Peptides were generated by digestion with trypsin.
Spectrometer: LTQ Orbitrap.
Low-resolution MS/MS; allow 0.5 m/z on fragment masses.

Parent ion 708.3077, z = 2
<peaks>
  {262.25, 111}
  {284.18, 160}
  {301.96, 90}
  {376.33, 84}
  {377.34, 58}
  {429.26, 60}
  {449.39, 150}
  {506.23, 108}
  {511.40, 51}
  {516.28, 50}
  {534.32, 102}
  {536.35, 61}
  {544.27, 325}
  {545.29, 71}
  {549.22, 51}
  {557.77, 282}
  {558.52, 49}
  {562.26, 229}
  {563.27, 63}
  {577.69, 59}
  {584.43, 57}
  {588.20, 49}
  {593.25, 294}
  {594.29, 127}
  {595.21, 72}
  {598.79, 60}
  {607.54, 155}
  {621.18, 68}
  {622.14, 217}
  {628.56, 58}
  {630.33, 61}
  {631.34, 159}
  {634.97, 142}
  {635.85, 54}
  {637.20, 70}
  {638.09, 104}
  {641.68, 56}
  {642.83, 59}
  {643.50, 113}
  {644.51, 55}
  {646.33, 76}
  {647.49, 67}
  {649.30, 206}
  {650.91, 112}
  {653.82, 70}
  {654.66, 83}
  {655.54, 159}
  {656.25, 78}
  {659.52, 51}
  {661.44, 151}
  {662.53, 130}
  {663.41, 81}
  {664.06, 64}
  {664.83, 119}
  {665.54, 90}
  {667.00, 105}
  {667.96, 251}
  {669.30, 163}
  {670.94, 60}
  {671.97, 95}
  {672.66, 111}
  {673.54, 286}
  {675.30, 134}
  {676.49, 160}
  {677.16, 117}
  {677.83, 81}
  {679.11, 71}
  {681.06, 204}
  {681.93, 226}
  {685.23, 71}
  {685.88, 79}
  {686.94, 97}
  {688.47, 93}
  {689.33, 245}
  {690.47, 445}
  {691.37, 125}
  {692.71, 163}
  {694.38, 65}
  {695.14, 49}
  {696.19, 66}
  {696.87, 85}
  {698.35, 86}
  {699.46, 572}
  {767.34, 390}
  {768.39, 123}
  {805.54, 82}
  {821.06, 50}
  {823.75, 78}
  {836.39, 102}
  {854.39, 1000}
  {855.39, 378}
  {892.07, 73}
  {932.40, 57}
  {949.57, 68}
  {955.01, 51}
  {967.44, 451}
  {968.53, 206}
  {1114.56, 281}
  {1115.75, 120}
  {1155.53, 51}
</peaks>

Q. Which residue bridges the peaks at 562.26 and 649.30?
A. A residue mass of 87.03, that of serine (S), matches the observed gap of 87.04.

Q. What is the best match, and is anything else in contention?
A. DSVFLSC(+71.04)SEDSR
Conf.: 90%
Other contenders: none

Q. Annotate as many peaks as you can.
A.
| m/z | ion |
|---|---|
| 262.25 | y2 |
| 284.18 | b3-H2O |
| 506.23 | y4 |
| 534.32 | a5 |
| 544.27 | b5-H2O |
| 557.77 | y9²⁺ |
| 562.26 | b5 |
| 563.27 | b5+i |
| 593.25 | y5 |
| 594.29 | y5+i |
| 607.54 | y10²⁺ |
| 631.34 | b6-H2O |
| 649.30 | b6 |
| 650.91 | y11²⁺ |
| 699.46 | precursor-H2O²⁺ |
| 767.34 | y6 |
| 768.39 | y6+i |
| 854.39 | y7 |
| 855.39 | y7+i |
| 967.44 | y8 |
| 968.53 | y8+i |
| 1114.56 | y9 |
| 1115.75 | y9+i |

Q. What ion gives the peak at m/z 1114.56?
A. Ion y9 is the peak at m/z 1114.56: the last 9 residues (FLSCSEDSR), charge 1+.